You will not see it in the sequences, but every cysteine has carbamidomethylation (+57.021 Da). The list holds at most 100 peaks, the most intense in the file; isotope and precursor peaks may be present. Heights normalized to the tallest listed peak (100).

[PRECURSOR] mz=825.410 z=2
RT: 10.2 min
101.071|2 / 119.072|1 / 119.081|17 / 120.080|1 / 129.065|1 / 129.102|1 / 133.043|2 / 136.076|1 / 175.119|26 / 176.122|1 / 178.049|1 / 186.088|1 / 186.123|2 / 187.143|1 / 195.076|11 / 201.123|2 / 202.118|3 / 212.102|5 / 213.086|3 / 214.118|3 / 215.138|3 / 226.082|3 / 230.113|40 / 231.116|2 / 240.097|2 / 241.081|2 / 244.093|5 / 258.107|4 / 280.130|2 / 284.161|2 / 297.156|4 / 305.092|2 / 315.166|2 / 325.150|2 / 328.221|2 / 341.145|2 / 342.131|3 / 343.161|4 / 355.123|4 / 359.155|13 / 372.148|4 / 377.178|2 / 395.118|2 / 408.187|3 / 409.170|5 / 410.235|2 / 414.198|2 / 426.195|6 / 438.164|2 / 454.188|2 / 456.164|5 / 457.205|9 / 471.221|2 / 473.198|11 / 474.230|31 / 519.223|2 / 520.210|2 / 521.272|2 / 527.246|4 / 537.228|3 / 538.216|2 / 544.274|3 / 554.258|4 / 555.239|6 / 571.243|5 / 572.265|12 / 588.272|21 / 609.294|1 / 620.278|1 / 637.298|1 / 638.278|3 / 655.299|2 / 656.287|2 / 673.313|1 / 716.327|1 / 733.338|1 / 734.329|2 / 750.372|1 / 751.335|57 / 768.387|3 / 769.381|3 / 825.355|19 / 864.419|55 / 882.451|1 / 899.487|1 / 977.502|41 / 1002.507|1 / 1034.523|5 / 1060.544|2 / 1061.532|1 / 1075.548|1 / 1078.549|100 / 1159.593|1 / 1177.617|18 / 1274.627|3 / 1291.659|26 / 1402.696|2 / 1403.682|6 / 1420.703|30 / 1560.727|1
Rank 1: TQENVTLIYNPSDR
Estimated probability: 99%
Next best: none found
Molecular formula: C70H112N20O26; Calculated mass: 1648.8057 Da; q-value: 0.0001; Measured neutral mass: 1648.805 Da; Residues whose order the peaks leave open: T1-Q2, S12-D13
Peak labels:
* 101.071 = Q immonium
* 136.076 = Y immonium
* 175.119 = y1
* 176.122 = y1 13C
* 186.123 = internal NV-CO
* 187.143 = internal TL-CO
* 201.123 = internal VT
* 202.118 = a2
* 212.102 = b2-H2O
* 213.086 = b2-NH3
* 214.118 = internal NV
* 215.138 = internal TL
* 226.082 = internal EN-H2O
* 230.113 = b2
* 231.116 = b2 13C
* 240.097 = internal QE-H2O
* 244.093 = internal EN
* 258.107 = internal QE
* 297.156 = internal NVT-H2O
* 315.166 = internal NVT
* 325.150 = internal ENV-H2O
* 328.221 = internal TLI
* 341.145 = b3-H2O
* 342.131 = b3-NH3
* 343.161 = internal ENV
* 359.155 = b3
* 372.148 = internal QEN
* 377.178 = y3
* 457.205 = y4-NH3
* 471.221 = internal QENV
* 473.198 = b4
* 474.230 = y4
* 544.274 = a5
* 554.258 = b5-H2O
* 555.239 = b5-NH3
* 571.243 = y5-NH3
* 572.265 = b5
* 588.272 = y5
* 655.299 = b6-H2O
* 656.287 = b6-NH3
* 673.313 = b6
* 751.335 = y6
* 768.387 = b7-H2O
* 864.419 = y7
* 882.451 = b8-NH3
* 899.487 = b8
* 977.502 = y8
* 1060.544 = y9-H2O
* 1061.532 = y9-NH3
* 1078.549 = y9
* 1177.617 = y10
* 1274.627 = y11-NH3
* 1291.659 = y11
* 1402.696 = y12-H2O
* 1403.682 = y12-NH3
* 1420.703 = y12

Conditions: Cleavage enzyme: trypsin. Instrument: Orbitrap Fusion Lumos.